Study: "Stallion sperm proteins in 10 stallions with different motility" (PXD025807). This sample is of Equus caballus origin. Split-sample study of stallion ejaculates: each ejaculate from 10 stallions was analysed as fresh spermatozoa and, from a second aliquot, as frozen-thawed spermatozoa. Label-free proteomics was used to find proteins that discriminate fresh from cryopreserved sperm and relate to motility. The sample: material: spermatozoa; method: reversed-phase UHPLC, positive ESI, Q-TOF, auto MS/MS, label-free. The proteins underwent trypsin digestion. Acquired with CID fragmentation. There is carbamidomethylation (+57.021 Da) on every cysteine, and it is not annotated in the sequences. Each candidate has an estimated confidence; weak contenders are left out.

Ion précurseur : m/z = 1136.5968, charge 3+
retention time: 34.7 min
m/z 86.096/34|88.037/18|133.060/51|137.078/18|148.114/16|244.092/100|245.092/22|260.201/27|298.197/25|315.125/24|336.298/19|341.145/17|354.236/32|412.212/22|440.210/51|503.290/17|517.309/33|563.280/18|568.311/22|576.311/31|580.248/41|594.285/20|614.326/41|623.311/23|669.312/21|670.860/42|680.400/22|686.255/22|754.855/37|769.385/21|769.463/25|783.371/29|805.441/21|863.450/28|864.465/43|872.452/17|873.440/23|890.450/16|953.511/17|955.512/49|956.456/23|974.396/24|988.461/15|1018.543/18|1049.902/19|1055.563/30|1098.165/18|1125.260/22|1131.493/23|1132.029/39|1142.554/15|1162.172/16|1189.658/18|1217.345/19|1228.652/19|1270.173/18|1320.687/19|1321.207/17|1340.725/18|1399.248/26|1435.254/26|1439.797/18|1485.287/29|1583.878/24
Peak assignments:
y(2) +LK: 260.201
y(4) +AW: 517.309
y(10) 2+: 614.326
y(11) +I: 1340.725
y(11) 2+: 670.860
y(12) +V: 1439.797
y(21) 2+: 1270.173
y(22) 2+ +T: 1320.687
y(28) 3+: 1055.563
b(2) +DQ: 244.092
b(3) +P: 341.145
b(4) +V: 440.210
b(7) +TAG: 669.312
y(7)-H2O: 864.465
b(6)-H2O: 594.285
a(1): 88.037
imm. L/I: 86.096
Likeliest peptide: DQPVTAGVTYVEQIPEQIVIPFTDHIAWLK
Confidence: probable
Other candidates: -
Modifications: none
Formula: C159H243N37O46
Calculated mass: 3406.7813 Da
Protein match: Calcium-binding tyrosine phosphorylation-regulated protein (CABYR, A0A3Q2H8I8)